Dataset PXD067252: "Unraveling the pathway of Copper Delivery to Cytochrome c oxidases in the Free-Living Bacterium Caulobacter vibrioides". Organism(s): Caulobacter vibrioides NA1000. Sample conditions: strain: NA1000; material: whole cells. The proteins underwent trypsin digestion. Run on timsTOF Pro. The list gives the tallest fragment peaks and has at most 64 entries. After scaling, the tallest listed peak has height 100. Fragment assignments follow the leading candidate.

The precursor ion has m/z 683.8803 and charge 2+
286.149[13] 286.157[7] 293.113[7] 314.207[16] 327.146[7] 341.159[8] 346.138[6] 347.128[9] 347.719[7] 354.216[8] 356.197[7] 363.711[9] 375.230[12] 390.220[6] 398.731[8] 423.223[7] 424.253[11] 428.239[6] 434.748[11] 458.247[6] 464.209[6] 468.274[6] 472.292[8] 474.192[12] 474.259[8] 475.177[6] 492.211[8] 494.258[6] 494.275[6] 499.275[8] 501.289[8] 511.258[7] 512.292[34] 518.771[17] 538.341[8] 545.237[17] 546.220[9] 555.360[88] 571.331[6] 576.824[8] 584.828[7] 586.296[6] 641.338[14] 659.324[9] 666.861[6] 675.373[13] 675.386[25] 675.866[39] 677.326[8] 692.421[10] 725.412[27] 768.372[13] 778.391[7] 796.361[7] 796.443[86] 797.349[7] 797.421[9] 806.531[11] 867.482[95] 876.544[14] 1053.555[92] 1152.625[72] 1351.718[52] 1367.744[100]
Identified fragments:
ion	m/z
y3 +TVR	375.230
y4 +H	512.292
y6 +NV	725.412
y7 +A	796.443
y7++	398.731
y8 +A	867.482
y9 +W	1053.555
y10 +V	1152.625
y10++	576.824
b3 +TIV	314.207
b5 +WA	571.331
y4-H2O	494.275
y9-NH3++	518.771
prec-NH3++	675.373
int VW	286.157
Sequences that fit:
- TIVWAANVHTVR (prob. 0.99)
Mods: none; Formula: C62H99N19O16; Error: -4.1 ppm; Share of listed intensity explained: 42%; Cleavages seen: 7 of 11; Source protein: Erythromycin esterase family protein (CCNA_00910, A0A0H3C6M4); Neutral mass: 1365.746 Da; Order taken from the database: T1-I2, N7-V8, T10-R12